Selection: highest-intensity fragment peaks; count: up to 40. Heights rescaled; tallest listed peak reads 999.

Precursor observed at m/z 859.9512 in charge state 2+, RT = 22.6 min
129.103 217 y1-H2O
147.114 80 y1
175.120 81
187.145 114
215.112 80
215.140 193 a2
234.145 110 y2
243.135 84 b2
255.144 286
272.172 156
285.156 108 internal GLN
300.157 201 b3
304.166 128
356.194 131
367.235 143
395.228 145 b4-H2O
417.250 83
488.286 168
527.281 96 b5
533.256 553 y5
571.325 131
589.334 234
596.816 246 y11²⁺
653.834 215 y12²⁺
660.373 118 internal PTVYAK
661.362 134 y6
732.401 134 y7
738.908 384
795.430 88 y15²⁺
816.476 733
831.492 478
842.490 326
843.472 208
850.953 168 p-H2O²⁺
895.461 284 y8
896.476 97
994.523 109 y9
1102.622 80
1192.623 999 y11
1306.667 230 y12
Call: ELGLNPTVYAKPSDSK
Estimated confidence: 0.99
Alternatives: none in contention
Formula: C76H123N19O26 | Matched intensity: 53% | Protein match: Conserved hypothetical archaeal protein (MMP0358, Q6M0B3) | Position in protein: 46-61 | Protein's organism: Methanococcus maripaludis | Residues the ladder does not order: P6-T7, P12-D14

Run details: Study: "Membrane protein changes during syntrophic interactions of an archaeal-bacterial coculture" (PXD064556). Species listed for the study: Nitratidesulfovibrio vulgaris str. Hildenborough and Methanococcus maripaludis S2. Experimental condition: treatment: monoculture; material: whole cells; medium: CCMA medium, anaerobic, 37 °C; time: stationary phase. The protein sample was treated with trypsin for digestion. Instrument used: Orbitrap Exploris 480. Fragmentation used: HCD.